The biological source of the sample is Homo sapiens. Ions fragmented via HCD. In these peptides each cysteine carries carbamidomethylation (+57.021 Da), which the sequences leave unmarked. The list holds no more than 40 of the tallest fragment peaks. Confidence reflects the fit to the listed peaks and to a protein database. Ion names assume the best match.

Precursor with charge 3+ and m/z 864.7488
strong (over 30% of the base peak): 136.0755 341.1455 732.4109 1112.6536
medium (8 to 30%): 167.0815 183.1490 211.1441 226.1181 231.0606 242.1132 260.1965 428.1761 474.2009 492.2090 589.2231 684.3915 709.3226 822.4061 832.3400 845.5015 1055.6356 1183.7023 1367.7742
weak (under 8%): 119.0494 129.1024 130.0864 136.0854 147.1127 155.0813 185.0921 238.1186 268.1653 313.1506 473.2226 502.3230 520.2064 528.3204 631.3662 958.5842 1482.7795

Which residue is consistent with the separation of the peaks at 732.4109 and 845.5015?
The separation is 113.0906, consistent with leucine or isoleucine (L/I) at residue mass 113.0841.

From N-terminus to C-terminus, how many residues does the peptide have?
Length: 24 residues.

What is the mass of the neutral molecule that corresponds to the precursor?
It comes to 2591.225 Da, via (m/z − 1.00728) × 3.

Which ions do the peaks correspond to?
147.1127: y1
260.1965: y2
502.3230: y4
631.3662: y5
732.4109: y6
845.5015: y7
958.5842: y8
1055.6356: y9
528.3204: y9++
1112.6536: y10
1183.7023: y11
1367.7742: y13
684.3915: y13++
231.0606: b2
129.1024: y1-H2O
130.0864: y1-NH3
155.0813: PG internal
167.0815: SP-H2O internal
183.1490: PL-CO internal
185.0921: SP internal
211.1441: PL internal
226.1181: PQ internal
242.1132: PGS internal
268.1653: GPL internal
313.1506: SPQ internal
341.1455: PQD internal
428.1761: SPQD internal
473.2226: LTEE internal
492.2090: PGSYS internal
136.0755: Y immonium

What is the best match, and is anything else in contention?
DDYPGSYSPQDPSAGPLLTEELIK
Confidence: 0.99